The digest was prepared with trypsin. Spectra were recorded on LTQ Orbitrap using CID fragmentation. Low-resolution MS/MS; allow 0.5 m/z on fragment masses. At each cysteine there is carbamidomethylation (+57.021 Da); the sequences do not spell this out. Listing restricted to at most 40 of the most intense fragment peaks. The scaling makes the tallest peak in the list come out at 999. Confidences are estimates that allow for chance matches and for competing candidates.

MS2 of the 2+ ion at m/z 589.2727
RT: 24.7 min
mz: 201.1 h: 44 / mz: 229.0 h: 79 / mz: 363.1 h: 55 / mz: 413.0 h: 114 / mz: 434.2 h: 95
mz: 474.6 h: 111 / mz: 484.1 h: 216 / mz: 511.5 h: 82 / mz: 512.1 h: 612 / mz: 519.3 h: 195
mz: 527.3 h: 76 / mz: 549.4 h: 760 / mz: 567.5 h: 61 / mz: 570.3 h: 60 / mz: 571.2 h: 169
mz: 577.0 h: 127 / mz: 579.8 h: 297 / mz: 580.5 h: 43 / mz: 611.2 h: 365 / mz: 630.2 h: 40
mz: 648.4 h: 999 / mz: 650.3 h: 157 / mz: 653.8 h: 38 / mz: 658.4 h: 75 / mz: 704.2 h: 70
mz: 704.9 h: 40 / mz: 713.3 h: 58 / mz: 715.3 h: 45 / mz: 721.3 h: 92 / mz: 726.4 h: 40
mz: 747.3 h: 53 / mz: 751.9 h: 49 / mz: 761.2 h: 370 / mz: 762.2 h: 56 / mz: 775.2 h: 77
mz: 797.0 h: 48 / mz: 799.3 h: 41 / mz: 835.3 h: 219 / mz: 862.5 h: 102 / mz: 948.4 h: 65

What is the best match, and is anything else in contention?
EWDVVDADTK (99%)

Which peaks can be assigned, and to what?
y3 363.1
b3-18 413.0
y4 434.2
b4-18 512.1
y5 549.4
precursor-18(2+) 580.5
b5-18 611.2
y6-18 630.2
y6 648.4
b6-18 726.4
y7 747.3
y8 862.5

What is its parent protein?
Carbon monoxide dehydrogenase (cooS1_2, A0A1F2PF57, Acetobacterium wieringae), residues 127 to 136 (shared; other genes: 1).

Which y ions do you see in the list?
y3, y4, y5, y6, y7 and y8.